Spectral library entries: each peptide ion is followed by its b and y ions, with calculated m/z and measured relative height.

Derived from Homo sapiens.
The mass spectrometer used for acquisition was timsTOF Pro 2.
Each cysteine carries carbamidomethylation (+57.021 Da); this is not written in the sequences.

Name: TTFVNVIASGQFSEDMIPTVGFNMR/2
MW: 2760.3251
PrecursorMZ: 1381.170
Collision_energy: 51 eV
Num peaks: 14
306.16 599 y2
420.20 384 y3
449.24 692 b4
563.28 169 b5
567.27 830 y4
624.29 415 y5
662.35 999 b6
775.43 154 b7
846.47 753 b8
921.46 815 y8
933.50 400 b9
1034.55 184 y9
1409.66 323 y12
1496.69 338 y13

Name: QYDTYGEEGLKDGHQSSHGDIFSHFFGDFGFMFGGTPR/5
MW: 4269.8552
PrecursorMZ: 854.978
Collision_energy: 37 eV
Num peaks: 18
272.17 441 y2
292.13 491 b2
317.67 516 y6++
373.22 200 y3
430.24 183 y4
487.26 999 y5
634.33 882 y6
765.37 358 y7
791.86 108 y14++
912.44 83 y8
969.46 83 y9
1116.53 183 y10
1231.56 341 y11
1288.58 175 y12
1345.08 100 b24++
1399.60 616 b12
1436.64 216 y26++
1582.71 208 y14

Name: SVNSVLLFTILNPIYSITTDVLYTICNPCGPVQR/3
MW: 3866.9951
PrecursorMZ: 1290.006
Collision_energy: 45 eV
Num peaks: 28
301.15 256 b3
303.18 212 y2
388.18 742 b4
487.25 451 b5
499.30 203 y4
556.32 716 y5
600.34 548 b6
651.31 380 y11++
713.42 999 b7
789.38 177 y13++
813.40 884 y7
860.49 292 b8
927.45 256 y8
961.54 212 b9
1054.02 230 y18++
1074.62 380 b10
1087.48 548 y9
1187.70 212 b11
1200.56 186 y10
1284.14 495 y22++
1301.61 380 y11
1301.75 106 b12
1341.16 416 y23++
1397.70 97 y24++
1454.24 265 y25++
1464.67 310 y12
1504.76 300 y26++
1674.95 442 b15

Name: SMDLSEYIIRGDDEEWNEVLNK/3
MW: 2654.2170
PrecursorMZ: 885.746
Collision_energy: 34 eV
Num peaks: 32
334.11 999 b3
374.24 197 y3
447.19 118 b4
451.74 243 y7++
473.31 311 y4
534.22 273 b5
580.78 235 y9++
602.35 92 y5
604.80 239 b10++
663.27 42 b6
716.39 105 y6
748.34 201 b13++
802.37 105 y13++
826.33 50 b7
858.91 109 y14++
902.47 88 y7
915.46 155 y15++
970.42 92 b16++
996.99 172 y16++
1031.52 143 y8
1061.51 185 y17++
1091.97 231 b18++
1105.02 147 y18++
1141.50 105 b19++
1160.56 46 y9
1161.57 336 y19++
1208.60 42 b10
1219.08 189 y20++
1255.06 160 b21++
1275.59 126 y10
1447.63 197 y12
1495.67 88 b13

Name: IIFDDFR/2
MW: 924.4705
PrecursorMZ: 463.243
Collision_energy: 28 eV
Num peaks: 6
227.18 150 b2
322.19 708 y2
437.21 536 y3
552.24 286 y4
699.31 999 y5
812.39 509 y6

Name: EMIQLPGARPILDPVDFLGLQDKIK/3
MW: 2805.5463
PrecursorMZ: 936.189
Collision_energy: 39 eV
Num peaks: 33
261.09 462 b2
374.17 207 b3
388.29 330 y3
502.23 519 b4
503.32 509 y4
531.32 283 y9++
588.83 603 y10++
603.84 424 b11++
615.32 443 b5
660.38 236 b12++
686.90 424 y12++
712.37 104 b6
801.48 320 y7
815.95 226 b15++
840.43 500 b8
906.02 594 y16++
914.57 94 y8
996.53 94 b9
1003.54 707 b18++
1019.59 339 y18++
1032.05 396 b19++
1061.64 236 y9
1096.63 999 y20++
1153.17 424 y21++
1176.66 434 y10
1206.67 377 b11
1210.14 424 b22++
1217.20 94 y22++
1273.74 245 y23++
1275.73 848 y11
1372.78 349 y12
1434.78 254 b13
1487.81 217 y13

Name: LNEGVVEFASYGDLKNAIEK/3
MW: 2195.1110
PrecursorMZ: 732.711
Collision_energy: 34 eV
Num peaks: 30
228.13 523 b2
276.16 602 y2
351.71 587 y6++
357.18 729 b3
389.24 333 y3
414.20 365 b4
460.28 999 y4
465.77 333 y8++
494.28 555 y9++
513.27 380 b5
574.32 619 y5
575.81 159 y10++
619.32 523 y11++
654.84 856 y12++
702.41 206 y6
728.38 602 y13++
741.38 159 b7
792.90 983 y14++
815.50 159 y7
842.43 951 y15++
891.97 428 y16++
920.48 809 y17++
985.00 159 y18++
987.55 380 y9
1042.02 523 y19++
1150.61 602 y10
1237.64 523 y11
1308.68 396 y12
1455.75 412 y13
1584.79 174 y14